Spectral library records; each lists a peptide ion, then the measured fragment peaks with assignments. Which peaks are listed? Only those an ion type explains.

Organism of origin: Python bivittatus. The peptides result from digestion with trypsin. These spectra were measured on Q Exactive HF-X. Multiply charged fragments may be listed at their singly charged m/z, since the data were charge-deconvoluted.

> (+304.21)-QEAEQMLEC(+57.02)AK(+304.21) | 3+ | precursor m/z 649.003
mz: 201.087, intensity: 10, annotation: EA internal;
mz: 215.139, intensity: 4, annotation: LE-CO internal;
mz: 217.137, intensity: 9, annotation: ML-CO internal;
mz: 240.098, intensity: 14, annotation: EQ-H2O internal;
mz: 243.134, intensity: 9, annotation: LE internal;
mz: 245.132, intensity: 5, annotation: ML internal;
mz: 258.108, intensity: 13, annotation: EQ internal;
mz: 305.214, intensity: 36, annotation: intact tag;
mz: 329.145, intensity: 3, annotation: AEQ internal;
mz: 433.273, intensity: 21, annotation: b1;
mz: 451.320, intensity: 86, annotation: y1;
mz: 522.357, intensity: 65, annotation: y2;
mz: 534.320, intensity: 3, annotation: a2;
mz: 562.316, intensity: 58, annotation: b2;
mz: 605.358, intensity: 3, annotation: a3;
mz: 615.342, intensity: 5, annotation: b3-H2O;
mz: 633.353, intensity: 84, annotation: b3;
mz: 664.378, intensity: 5, annotation: y3-H2O;
mz: 682.388, intensity: 56, annotation: y3;
mz: 734.401, intensity: 5, annotation: a4;
mz: 762.396, intensity: 74, annotation: b4;
mz: 793.420, intensity: 9, annotation: y4-H2O;
mz: 811.431, intensity: 32, annotation: y4;
mz: 862.459, intensity: 10, annotation: a5;
mz: 872.444, intensity: 4, annotation: b5-H2O;
mz: 890.454, intensity: 100, annotation: b5;
mz: 924.515, intensity: 11, annotation: y5;
mz: 993.498, intensity: 4, annotation: a6;
mz: 1021.495, intensity: 46, annotation: b6;
mz: 1134.577, intensity: 5, annotation: b7;
mz: 1263.620, intensity: 3, annotation: b8
Confidence in the match: near certain